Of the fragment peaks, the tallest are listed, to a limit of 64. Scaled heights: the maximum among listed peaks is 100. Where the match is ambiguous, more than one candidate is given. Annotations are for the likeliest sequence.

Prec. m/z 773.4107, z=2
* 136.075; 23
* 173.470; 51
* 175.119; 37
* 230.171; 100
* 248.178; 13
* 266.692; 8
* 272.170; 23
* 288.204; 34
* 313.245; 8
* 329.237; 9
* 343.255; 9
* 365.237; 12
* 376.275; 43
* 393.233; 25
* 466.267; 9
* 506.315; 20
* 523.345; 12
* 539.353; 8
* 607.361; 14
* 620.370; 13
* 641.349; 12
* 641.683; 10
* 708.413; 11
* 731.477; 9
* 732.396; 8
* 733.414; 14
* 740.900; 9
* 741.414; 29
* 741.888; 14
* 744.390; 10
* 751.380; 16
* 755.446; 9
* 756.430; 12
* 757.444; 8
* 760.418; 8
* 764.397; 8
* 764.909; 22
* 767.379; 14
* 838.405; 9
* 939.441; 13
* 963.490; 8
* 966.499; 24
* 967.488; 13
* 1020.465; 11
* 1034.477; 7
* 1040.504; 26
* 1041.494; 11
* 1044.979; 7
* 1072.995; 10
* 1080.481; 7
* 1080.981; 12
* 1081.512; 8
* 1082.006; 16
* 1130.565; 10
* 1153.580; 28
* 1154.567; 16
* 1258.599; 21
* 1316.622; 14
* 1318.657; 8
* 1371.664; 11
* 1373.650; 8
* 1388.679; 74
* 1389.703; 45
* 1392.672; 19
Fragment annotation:
y1: 175.119
y2: 288.204
y6: 751.380
y7: 838.405
y8: 939.441
y9: 1040.504
y10: 1153.580
b1: 393.233
b2: 506.315
b3: 607.361
b4: 708.413
b7: 966.499
b9: 1258.599
a1: 365.237
precursor-H2O++: 764.397
precursor-NH3++: 764.909
Imm-Y: 136.075
whole tag: 230.171
First choice: [TMT6plex]-YITTSGNYEIR - 0.99
Molecular formula: C66[13C]4H109N16[15N]O22; Monoisotopic mass: 1544.8038 Da; Mass error: +2.0 ppm; Explained intensity: 39%; Backbone bonds with an ion: 8 of 10; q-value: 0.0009; From protein: Uncharacterized protein (CHLRE_06g262250v5, A8HXA2); Position in protein: 413-423; Residues whose order the peaks leave open: G6-N7, Y8-E9

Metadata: organism=Chlamydomonas reinhardtii. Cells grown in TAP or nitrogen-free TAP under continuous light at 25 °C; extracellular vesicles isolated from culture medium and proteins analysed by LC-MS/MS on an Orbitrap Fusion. Sample details: material: extracellular vesicles from culture medium. The digest was prepared with trypsin. Acquisition details: instrument Orbitrap Fusion, fragmentation HCD.